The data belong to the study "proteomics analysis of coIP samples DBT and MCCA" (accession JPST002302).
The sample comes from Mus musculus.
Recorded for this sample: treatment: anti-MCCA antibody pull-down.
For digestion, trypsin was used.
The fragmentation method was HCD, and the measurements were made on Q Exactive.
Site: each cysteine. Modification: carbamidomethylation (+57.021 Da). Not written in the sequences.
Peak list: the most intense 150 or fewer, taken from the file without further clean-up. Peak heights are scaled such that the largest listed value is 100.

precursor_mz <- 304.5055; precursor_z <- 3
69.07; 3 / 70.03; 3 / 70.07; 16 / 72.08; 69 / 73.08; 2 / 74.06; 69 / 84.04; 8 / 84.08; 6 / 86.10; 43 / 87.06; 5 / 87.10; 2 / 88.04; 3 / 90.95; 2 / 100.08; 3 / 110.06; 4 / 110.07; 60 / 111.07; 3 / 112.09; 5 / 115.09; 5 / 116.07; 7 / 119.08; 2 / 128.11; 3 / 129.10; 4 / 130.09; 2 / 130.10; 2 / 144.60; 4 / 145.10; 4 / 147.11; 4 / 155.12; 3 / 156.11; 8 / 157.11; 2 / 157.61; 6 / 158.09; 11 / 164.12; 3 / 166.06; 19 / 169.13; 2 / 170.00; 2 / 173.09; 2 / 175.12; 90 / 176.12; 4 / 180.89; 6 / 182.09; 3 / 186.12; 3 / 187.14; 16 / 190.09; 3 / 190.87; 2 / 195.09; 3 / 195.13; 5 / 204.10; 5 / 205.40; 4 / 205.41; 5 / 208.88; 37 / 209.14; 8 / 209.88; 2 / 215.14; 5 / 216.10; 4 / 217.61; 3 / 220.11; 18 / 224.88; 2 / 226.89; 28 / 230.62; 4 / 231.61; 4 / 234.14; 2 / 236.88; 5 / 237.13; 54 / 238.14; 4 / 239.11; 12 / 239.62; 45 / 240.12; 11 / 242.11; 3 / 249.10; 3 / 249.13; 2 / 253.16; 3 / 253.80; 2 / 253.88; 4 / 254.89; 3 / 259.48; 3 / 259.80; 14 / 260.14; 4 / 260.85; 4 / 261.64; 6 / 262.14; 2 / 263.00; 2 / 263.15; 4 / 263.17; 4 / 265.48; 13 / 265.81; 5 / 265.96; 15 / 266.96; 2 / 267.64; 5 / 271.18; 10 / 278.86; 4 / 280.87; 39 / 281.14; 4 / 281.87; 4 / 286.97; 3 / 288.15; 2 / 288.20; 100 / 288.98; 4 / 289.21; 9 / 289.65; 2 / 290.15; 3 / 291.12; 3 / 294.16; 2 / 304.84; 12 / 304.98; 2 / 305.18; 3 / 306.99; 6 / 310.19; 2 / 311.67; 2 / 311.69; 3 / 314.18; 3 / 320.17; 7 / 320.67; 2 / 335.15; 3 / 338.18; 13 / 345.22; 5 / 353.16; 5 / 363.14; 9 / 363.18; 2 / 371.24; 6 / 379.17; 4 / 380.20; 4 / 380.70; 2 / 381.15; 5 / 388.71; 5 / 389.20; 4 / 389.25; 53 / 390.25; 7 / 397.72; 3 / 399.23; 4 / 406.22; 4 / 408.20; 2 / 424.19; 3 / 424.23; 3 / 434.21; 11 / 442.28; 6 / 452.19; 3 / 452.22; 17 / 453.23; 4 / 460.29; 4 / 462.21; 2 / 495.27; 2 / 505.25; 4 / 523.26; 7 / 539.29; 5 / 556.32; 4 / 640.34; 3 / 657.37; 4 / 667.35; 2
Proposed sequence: VHTNATIR - confident, 99%
Molecular formula: C38H66N14O12; Intensity explained: 57%; Bonds covered: 6 of 7; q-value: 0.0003; Protein match: Titin (Ttn, A2ASS6); Taxon: Mus musculus; Measured neutral mass: 910.495 Da
Fragment assignments:
175.12	y1 +R
288.20	y2 +I
144.60	y2 2+
389.25	y3 +T
195.13	y3 2+
460.29	y4 +A
237.13	b2 +VH
338.18	b3 +T
452.22	b4 +N
523.26	b5 +A
157.11	y1-H2O
158.09	y1-NH3
271.18	y2-NH3
371.24	y3-H2O
186.12	y3-H2O 2+
442.28	y4-H2O
556.32	y5-H2O
657.37	y6-H2O
397.72	y7-H2O 2+
320.17	b3-H2O
434.21	b4-H2O
217.61	b4-H2O 2+
505.25	b5-H2O
209.14	a2
310.19	a3
424.23	a4
495.27	a5
145.10	internal AT-CO
173.09	internal AT
187.14	internal TI-CO
215.14	internal TI
216.10	internal TN
239.11	internal HT
335.15	internal HTN-H2O
353.16	internal HTN
424.19	internal HTNA
72.08	imm V
74.06	imm T
86.10	imm L/I
87.06	imm N
110.07	imm H
112.09	imm R-NH3
73.08	imm V isotope
87.10	imm L/I isotope
111.07	imm H isotope
176.12	y1 isotope
238.14	b2 isotope
289.21	y2 isotope
390.25	y3 isotope
453.23	b4 isotope